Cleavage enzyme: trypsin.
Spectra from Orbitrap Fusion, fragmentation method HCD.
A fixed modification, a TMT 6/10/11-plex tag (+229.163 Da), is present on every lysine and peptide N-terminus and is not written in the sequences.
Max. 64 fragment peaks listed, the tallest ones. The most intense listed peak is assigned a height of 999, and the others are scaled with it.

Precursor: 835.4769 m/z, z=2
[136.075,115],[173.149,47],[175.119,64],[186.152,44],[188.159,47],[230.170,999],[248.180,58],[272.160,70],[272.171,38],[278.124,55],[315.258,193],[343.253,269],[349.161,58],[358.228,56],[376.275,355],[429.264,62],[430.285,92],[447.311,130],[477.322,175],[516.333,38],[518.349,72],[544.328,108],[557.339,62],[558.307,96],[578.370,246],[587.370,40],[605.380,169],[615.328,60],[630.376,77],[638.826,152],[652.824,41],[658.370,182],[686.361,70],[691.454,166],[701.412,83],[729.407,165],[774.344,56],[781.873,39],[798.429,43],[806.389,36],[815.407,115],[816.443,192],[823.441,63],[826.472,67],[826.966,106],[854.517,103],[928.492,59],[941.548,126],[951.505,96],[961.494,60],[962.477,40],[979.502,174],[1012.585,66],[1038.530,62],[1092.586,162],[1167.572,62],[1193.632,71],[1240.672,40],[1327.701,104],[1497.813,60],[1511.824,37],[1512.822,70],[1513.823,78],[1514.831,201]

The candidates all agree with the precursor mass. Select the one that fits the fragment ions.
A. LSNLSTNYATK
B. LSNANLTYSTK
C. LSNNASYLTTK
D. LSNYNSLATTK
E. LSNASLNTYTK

The answer is LSNNASYLTTK, option C. Count the b and y ions that match: 8 for A, 10 for B, 18 for C, 10 for D and 8 for E.

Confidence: confident, 99%
Matched peaks:
- 136.075: imm Y
- 230.170: cleaved tag
- 315.258: a1
- 343.253: b1
- 376.275: y1
- 430.285: b2
- 477.322: y2
- 516.333: a3
- 544.328: b3
- 578.370: y3
- 630.376: a4
- 658.370: b4
- 691.454: y4
- 701.412: a5
- 729.407: b5
- 798.429: b6-H2O
- 816.443: b6
- 826.472: precursor-H2O 2+
- 826.966: precursor-NH3 2+
- 854.517: y5
- 941.548: y6
- 951.505: a7
- 961.494: b7-H2O
- 962.477: b7-NH3
- 979.502: b7
- 1012.585: y7
- 1092.586: b8
- 1193.632: b9
- 1240.672: y9
- 1327.701: y10